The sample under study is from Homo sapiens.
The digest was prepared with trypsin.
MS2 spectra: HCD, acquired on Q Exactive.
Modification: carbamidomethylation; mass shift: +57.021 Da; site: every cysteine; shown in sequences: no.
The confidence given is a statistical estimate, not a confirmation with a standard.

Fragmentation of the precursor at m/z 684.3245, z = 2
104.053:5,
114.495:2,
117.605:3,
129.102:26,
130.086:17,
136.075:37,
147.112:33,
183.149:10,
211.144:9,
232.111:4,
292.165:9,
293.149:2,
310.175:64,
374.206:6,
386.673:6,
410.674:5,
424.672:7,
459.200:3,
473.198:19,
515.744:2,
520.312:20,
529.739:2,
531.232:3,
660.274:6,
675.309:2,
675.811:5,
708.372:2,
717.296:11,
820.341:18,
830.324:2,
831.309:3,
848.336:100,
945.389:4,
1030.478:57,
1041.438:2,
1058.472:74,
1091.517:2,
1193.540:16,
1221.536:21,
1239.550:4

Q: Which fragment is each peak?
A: 147.112 -> y1, 310.175 -> y2, 520.312 -> y4, 708.372 -> y6, 531.232 -> b4, 660.274 -> b5, 717.296 -> b6, 848.336 -> b7, 424.672 -> b7^2, 945.389 -> b8, 473.198 -> b8^2, 1058.472 -> b9, 529.739 -> b9^2, 1221.536 -> b10, 129.102 -> y1-H2O, 130.086 -> y1-NH3, 292.165 -> y2-H2O, 293.149 -> y2-NH3, 1091.517 -> y9-NH3, 830.324 -> b7-H2O, 831.309 -> b7-NH3, 1041.438 -> b9-NH3, 232.111 -> a2, 820.341 -> a7, 1030.478 -> a9, 1193.540 -> a10, 675.811 -> p-NH3^2, 183.149 -> PI-CO internal, 211.144 -> PI internal, 374.206 -> PIY internal, 104.053 -> M immonium, 136.075 -> Y immonium

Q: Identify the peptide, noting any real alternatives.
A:
- CVRDEGMPIYK [99%]